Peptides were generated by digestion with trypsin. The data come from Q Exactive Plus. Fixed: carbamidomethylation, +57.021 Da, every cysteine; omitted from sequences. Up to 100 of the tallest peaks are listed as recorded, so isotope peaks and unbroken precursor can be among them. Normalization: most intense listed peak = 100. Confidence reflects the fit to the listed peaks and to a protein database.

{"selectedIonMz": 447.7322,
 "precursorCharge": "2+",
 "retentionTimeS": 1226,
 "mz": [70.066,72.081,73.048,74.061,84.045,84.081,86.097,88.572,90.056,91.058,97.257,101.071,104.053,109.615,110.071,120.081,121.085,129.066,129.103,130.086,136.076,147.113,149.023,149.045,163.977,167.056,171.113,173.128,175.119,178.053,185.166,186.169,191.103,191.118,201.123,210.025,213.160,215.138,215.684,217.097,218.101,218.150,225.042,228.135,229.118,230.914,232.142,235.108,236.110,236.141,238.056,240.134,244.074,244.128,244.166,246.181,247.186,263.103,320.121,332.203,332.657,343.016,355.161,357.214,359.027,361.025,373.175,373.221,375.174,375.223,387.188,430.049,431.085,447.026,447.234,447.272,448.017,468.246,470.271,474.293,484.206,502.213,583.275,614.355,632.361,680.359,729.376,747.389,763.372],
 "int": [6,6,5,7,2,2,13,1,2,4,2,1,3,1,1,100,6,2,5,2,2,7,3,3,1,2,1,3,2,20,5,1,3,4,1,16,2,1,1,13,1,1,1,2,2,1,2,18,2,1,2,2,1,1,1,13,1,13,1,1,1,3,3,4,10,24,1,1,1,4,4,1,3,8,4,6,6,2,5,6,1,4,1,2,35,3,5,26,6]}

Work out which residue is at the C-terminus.
Lysine (K).

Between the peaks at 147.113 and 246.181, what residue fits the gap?
Difference 99.068, in line with valine (V) (residue mass 99.068).

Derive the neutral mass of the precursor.
Neutral mass = 2 × (m/z − 1.00728) = 893.450 Da.

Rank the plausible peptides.
FDGTVEVK
Estimated probability: 99%
Next best: none found

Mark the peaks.
imm F: 120.08
y6: 632.36
y7: 747.39
a2: 235.11
b2: 263.10
y2: 246.18
imm T: 74.06
y1: 147.11
imm V: 72.08
y4: 474.29
imm F isotope: 121.09
y7-H2O: 729.38
y1-H2O: 129.10
y3: 375.22
GTVE internal: 387.19
y3-H2O: 357.21
TV-CO internal: 173.13
imm E-H2O: 84.05
y1-NH3: 130.09
y6-H2O: 614.36
imm K-NH3: 84.08
VE internal: 229.12
a2 isotope: 236.11
y2 isotope: 247.19
b3: 320.12
TV internal: 201.12

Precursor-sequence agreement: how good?
Since the calculated m/z is 447.7320, the error works out to +0.4 ppm.